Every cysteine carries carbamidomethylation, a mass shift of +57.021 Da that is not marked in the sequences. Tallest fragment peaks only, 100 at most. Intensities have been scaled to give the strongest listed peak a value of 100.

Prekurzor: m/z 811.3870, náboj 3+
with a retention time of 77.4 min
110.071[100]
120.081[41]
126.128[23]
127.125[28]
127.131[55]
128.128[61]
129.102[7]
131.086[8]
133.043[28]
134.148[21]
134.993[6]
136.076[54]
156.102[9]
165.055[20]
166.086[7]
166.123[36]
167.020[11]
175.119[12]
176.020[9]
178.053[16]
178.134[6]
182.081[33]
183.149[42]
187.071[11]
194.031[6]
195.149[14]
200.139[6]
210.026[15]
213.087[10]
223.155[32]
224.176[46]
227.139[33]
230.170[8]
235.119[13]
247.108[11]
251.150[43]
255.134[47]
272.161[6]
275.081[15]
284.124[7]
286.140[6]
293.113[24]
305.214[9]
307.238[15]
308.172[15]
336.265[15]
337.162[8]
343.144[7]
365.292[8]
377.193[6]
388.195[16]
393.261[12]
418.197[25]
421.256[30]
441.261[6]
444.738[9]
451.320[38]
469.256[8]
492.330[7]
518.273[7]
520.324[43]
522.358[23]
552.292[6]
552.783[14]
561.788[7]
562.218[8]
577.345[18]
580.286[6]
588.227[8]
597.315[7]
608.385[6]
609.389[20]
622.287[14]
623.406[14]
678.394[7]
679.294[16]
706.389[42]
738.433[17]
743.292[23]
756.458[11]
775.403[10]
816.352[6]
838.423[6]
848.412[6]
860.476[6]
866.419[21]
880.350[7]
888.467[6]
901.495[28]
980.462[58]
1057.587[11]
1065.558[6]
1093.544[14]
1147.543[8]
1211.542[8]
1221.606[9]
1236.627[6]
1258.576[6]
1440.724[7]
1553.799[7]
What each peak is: {"y1 +Y": 182.081, "y6": 743.292, "y7 +H": 880.350, "y10 +FAL": 1211.542, "b2 +HL": 251.150, "b3 +G": 308.172, "b4 +I": 421.256, "b5 +V": 520.324, "b6 +G": 577.345, "b7 +E": 706.389, "b8 +C": 866.419, "b9 +N": 980.462, "b10 +I": 1093.544, "b11 +Q": 1221.606, "y2-H2O": 293.113, "y6-CH4SO": 679.294, "y7-CH4SO": 816.352, "y10-CH4SO": 1147.543, "b8-H2O": 848.412, "a2": 223.155, "a4": 393.261, "a5": 492.330, "a7": 678.394, "a8": 838.423, "a10": 1065.558, "VGE internal": 286.140, "FALH internal": 469.256, "PTSM[+15.9949]E internal": 562.218, "H immonium": 110.071, "F immonium": 120.081, "C(cam) immonium": 133.043, "Y immonium": 136.076}
Rank 1: HLGIVGECNIQFALHPTSM[+15.9949]EY (confidence 75%); or HLGIVGECNIQFALHP[+15.9949]TSMEY (confidence 20%)
Neutral mass: 2431.139 Da

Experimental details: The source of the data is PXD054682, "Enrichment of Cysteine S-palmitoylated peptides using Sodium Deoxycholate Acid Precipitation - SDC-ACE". The study covers Acyrthosiphon pisum and Mus musculus. The sample: material: tissue membrane protein fraction (pooled TMT mix of six tissues); tmt channels: kidney, heart, brain, liver, brown adipose tissue, white adipose tissue (2 replicates each), tissue mixture; extract: SDC-ACE enriched de-palmitoylated peptides; method: TMTpro labelling, high pH RP fractionation, Orbitrap Exploris 480, HCD; fraction: high pH fraction 01. The digestion used trypsin. These are HCD spectra.